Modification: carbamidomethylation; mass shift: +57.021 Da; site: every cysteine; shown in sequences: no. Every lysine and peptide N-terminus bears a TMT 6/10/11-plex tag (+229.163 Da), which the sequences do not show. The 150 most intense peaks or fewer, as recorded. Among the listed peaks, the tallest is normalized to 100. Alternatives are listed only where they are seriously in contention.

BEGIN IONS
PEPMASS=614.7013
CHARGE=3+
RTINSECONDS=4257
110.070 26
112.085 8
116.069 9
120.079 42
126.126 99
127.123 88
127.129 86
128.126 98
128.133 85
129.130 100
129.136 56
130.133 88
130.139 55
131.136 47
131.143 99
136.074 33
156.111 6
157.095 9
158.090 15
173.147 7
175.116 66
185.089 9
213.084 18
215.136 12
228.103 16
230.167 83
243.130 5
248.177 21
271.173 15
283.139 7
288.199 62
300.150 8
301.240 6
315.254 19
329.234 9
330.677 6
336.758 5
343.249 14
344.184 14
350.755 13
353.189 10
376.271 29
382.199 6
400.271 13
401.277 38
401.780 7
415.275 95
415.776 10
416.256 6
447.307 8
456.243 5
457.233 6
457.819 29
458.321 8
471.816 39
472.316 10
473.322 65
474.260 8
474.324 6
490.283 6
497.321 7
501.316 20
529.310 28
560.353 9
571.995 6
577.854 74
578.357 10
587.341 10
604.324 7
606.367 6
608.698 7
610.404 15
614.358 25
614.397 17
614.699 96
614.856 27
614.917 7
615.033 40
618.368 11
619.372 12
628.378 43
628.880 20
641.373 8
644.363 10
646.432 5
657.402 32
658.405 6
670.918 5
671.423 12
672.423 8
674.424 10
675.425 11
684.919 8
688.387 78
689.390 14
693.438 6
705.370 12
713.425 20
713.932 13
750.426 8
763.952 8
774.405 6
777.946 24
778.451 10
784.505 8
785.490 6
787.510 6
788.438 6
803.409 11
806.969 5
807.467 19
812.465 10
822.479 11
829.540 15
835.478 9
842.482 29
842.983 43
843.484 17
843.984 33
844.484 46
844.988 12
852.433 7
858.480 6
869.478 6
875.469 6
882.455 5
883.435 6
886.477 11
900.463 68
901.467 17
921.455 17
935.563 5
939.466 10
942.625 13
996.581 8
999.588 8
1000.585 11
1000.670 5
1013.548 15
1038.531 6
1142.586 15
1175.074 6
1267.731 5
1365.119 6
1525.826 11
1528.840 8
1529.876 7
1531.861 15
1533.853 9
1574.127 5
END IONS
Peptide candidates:
1. LKELPDTLGELR [confident]
Modifications: only the fixed ones
Elemental formula: C77[13C]8H146N18[15N]2O24
Error: -11.2 ppm
Bonds covered: 11 of 11
Protein match: E3 ubiquitin-protein ligase LRSAM1 (Lrsam1, Q80ZI6)
Location: 139-150
Protein's organism: Mus musculus
Precursor neutral mass: 1841.082 Da
Residues the ladder does not order: none
Fragment ions: Imm-R-NH3 at 112.085, tag reporter at 126.126, tag reporter at 127.123, tag reporter at 127.129, tag reporter at 128.126, tag reporter at 128.133, tag reporter at 129.130, tag reporter at 129.136, tag reporter at 130.133, tag reporter at 130.139, tag reporter at 131.136, tag reporter at 131.143, y1-NH3 at 158.090, y1 at 175.116, whole tag at 230.167, y2-NH3 at 271.173, y2 at 288.199, int(LGE) at 300.150, a1 at 315.254, b1 at 343.249, b2²⁺ at 350.755, b3²⁺ at 415.275, b3²⁺ 13C at 415.776, y4-NH3 at 457.233, b4²⁺ at 471.816, b4²⁺ 13C at 472.316, y4 at 474.260, b6²⁺ at 577.854, b6²⁺ 13C at 578.357, y5 at 587.341, p-H2O³⁺ at 608.698, p³⁺ at 614.699, p³⁺ 13C at 615.033, b7-H2O²⁺ at 619.372, b7²⁺ at 628.378, b7²⁺ 13C at 628.880, b8²⁺ at 684.919, y6 at 688.387, y6 13C at 689.390, b9²⁺ at 713.425, b9²⁺ 13C at 713.932, y11²⁺ at 750.426, b10²⁺ at 777.946, b10²⁺ 13C at 778.451, y7 at 803.409, b3 at 829.540, y8-H2O at 882.455, y8-NH3 at 883.435, y8 at 900.463, y8 13C at 901.467, b4 at 942.625, y9 at 1013.548, y10 at 1142.586

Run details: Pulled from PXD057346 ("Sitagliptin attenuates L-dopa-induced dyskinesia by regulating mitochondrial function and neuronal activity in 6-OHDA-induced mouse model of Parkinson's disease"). The biological material was derived from Mus musculus. Conditions of this sample: run type: fraction series; material: striatum; mixed conditions: vehicle + L-dopa and sitagliptin + L-dopa; fraction: fraction 07. Proteins were digested with trypsin. Acquisition: HCD on Orbitrap Exploris 240.